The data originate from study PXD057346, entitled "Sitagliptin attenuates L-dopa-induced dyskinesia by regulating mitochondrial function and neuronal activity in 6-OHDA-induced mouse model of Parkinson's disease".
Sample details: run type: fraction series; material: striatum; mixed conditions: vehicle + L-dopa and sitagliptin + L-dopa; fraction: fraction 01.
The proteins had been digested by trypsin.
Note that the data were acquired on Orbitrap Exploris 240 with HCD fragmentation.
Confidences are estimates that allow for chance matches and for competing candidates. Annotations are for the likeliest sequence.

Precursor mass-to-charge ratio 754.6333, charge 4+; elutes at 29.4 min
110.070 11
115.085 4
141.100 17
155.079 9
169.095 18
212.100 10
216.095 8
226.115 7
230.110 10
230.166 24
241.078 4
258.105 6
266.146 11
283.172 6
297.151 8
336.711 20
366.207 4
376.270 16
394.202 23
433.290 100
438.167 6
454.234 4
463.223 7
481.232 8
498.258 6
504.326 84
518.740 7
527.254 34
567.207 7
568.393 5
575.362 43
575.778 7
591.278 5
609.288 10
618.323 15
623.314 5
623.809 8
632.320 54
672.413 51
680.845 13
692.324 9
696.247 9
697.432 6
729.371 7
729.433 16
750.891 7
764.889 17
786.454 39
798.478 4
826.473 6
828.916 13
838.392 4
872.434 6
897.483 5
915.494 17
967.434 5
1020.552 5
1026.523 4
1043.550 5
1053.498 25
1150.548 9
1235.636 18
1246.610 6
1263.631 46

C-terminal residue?
Lysine, symbol K.

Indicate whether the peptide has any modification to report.
Yes. Modification entry: a TMT 6/10/11-plex tag on K7 and a TMT 6/10/11-plex tag on K25.

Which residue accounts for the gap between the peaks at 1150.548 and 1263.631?
Subtraction gives 113.083, which matches the residue mass of leucine or isoleucine (L/I) (113.084).

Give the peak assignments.
y1 +K[+229.1629] at 376.270; y2 +G at 433.290; y3 +A at 504.326; y4 +A at 575.362; y5 +P at 672.413; y5++ at 336.711; y6 +G at 729.433; y7 +G at 786.454; y8 +E at 915.494; y9 +Q at 1043.550; b4 at 438.167; b5 +E at 567.207; b6 +E at 696.247; b7 +K[+229.1629] at 1053.498; b7++ at 527.254; b8 +P at 1150.548; b8++ at 575.778; b9 +L at 1263.631; b9++ at 632.320; b10++ +P at 680.845; b10+++ at 454.234; b11++ +P at 729.371; b12++ +A at 764.889; b13++ +Q at 828.916; b14++ +S at 872.434; y8-H2O at 897.483; y9-NH3 at 1026.523; b7-NH3++ at 518.740; b9-NH3 at 1246.610; b9-H2O++ at 623.314; b9-NH3++ at 623.809; a2 at 216.095; a9 at 1235.636; internal PA-CO at 141.100; internal GP at 155.079; internal PA at 169.095; internal GGP at 212.100; internal GPA at 226.115; internal QT at 230.110; internal QE at 258.105; internal PPA at 266.146; internal PAQ at 297.151; internal PPAQ at 394.202; internal PPAQS at 481.232; internal K[+229.1629]PL at 568.393; internal PPAQSQ at 609.288; internal EK[+229.1629]PL at 697.432; H immonium at 110.070; cleaved tag at 230.166

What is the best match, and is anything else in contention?
NEGHEEK[+229.1629]PLPPAQSQTQEGGPAAGK[+229.1629] [confident]